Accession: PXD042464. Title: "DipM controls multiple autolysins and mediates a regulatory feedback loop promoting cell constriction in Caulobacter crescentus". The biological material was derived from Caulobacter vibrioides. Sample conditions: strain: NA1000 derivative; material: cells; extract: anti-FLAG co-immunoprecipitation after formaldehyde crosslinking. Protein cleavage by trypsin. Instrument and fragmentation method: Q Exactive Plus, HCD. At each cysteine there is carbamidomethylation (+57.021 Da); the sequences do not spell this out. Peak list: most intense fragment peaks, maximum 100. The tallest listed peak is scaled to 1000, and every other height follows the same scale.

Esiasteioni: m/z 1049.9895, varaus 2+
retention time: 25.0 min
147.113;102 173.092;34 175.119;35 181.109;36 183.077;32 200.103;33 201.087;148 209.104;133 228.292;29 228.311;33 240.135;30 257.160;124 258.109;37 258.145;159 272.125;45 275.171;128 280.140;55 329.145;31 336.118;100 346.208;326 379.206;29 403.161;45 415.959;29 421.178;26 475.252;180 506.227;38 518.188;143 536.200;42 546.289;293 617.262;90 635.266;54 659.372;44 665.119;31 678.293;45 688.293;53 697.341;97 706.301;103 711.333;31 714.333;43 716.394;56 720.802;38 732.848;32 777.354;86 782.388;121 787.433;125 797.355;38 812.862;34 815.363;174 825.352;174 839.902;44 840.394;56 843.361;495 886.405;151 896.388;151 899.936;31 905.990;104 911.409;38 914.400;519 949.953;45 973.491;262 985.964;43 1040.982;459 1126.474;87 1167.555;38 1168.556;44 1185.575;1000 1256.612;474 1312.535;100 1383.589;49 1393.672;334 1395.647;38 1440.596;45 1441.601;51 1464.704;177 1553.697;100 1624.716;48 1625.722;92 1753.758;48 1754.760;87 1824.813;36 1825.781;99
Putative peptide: EAGYDVAHAPDGEAGLAEAQK [99%]
Matched intensity: 92%; Bond coverage: 18 of 20; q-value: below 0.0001; Measured neutral mass: 2097.964 Da; Residues the ladder does not order: E1-A2, G12-E13
Interpreted peaks: 147.11: y1, 173.09: a2, 181.11: internal AH-CO, 183.08: b2-H2O, 200.10: internal AQ, 201.09: b2, 209.10: internal AH, 257.16: y2-H2O, 258.11: b3, 258.15: y2-NH3, 272.13: internal AEA, 275.17: y2, 280.14: internal AHA, 329.15: internal EAQ, 336.12: internal GYD, 346.21: y3, 379.21: internal VAHA, 403.16: b4-H2O, 421.18: b4, 475.25: y4, 506.23: b10++, 518.19: b5-H2O, 536.20: b5, 546.29: y5, 617.26: b6-H2O, 635.27: b6, 659.37: y6, 688.29: b7-H2O, 697.34: y14++, 706.30: b7, 716.39: y7, 720.80: b15++, 732.85: y15++, 777.35: b16++, 782.39: y16++, 787.43: y8, 812.86: b17++, 815.36: a8, 825.35: b8-H2O, 839.90: y17++, 843.36: b8, 886.41: a9, 896.39: b9-H2O, 914.40: b9, 949.95: y19++, 973.49: y10, 1040.98: precursor-H2O++, 1126.47: b11, 1167.56: y12-H2O, 1168.56: y12-NH3, 1185.58: y12, 1256.61: y13, 1312.54: b13, 1383.59: b14, 1393.67: y14, 1440.60: b15, 1441.60: b15 M+1, 1464.70: y15, 1553.70: b16, 1624.72: b17, 1625.72: b17 M+1, 1753.76: b18, 1754.76: b18 M+1, 1824.81: b19